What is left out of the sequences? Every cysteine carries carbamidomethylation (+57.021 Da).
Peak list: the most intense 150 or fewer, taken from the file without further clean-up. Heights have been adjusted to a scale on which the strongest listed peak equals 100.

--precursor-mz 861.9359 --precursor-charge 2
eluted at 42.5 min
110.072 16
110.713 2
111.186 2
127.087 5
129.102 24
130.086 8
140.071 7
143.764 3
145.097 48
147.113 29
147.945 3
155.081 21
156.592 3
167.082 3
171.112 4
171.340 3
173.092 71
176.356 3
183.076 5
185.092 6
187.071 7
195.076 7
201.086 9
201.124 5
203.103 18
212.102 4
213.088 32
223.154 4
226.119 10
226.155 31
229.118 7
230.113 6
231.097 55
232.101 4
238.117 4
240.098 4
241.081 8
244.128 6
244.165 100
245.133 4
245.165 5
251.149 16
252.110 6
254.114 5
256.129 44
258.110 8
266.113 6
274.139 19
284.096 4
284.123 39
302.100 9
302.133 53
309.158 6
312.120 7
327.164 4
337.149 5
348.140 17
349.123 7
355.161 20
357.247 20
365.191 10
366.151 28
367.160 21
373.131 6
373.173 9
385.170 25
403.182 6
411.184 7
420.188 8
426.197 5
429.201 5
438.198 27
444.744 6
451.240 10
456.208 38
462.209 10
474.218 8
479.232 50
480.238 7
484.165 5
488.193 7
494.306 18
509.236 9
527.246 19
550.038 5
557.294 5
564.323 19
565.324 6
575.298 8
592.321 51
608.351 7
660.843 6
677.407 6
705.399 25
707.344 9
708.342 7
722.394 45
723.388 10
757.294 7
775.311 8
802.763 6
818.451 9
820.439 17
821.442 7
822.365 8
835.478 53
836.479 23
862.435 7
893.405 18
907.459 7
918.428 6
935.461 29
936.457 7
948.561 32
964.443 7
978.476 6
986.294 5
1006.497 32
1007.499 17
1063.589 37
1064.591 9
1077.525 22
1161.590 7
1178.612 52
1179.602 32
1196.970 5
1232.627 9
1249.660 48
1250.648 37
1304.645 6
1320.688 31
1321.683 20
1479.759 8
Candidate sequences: {"TATEAADDIINNHLPK": "secure"}
Modifications: none | Chemical formula: C73H119N21O27 | Precursor mass error: -0.7 ppm | Protein: Probable imidazolonepropionase (AMDHD1, Q96NU7) | Position in protein: 199-214 | Measured neutral mass: 1721.857 Da
Peak labels: {"147.113": "y1", "244.165": "y2", "357.247": "y3", "494.306": "y4", "608.351": "y5", "722.394": "y6", "835.478": "y7", "948.561": "y8", "1063.589": "y9", "1178.612": "y10", "1249.660": "y11", "1320.688": "y12", "660.843": "y12^2", "173.092": "b2", "274.139": "b3", "403.182": "b4", "474.218": "b5", "775.311": "b8", "129.102": "y1-H2O", "130.086": "y1-NH3", "226.155": "y2-H2O", "818.451": "y7-NH3", "1161.590": "y10-NH3", "1232.627": "y11-NH3", "155.081": "b2-H2O", "256.129": "b3-H2O", "385.170": "b4-H2O", "456.208": "b5-H2O", "527.246": "b6-H2O", "757.294": "b8-H2O", "145.097": "a2", "183.076": "int EA-H2O", "187.071": "int AD", "201.086": "int EA", "201.124": "int DI-CO", "203.103": "int TE-CO", "213.088": "int TE-H2O", "223.154": "int HL-CO", "229.118": "int DI", "231.097": "int TE", "251.149": "int HL", "252.110": "int NH", "258.110": "int AAD", "284.123": "int ATE-H2O", "302.100": "int ADD", "302.133": "int ATE", "365.191": "int NHL", "366.151": "int NNH", "373.173": "int ATEA", "479.232": "int INNH", "110.072": "imm H", "232.101": "int TE isotope", "480.238": "int INNH isotope", "836.479": "y7 isotope", "1064.591": "y9 isotope", "1321.683": "y12 isotope"}

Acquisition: Origin (species): Homo sapiens. The peptides come from proteins digested with trypsin. The spectra were recorded with HCD fragmentation.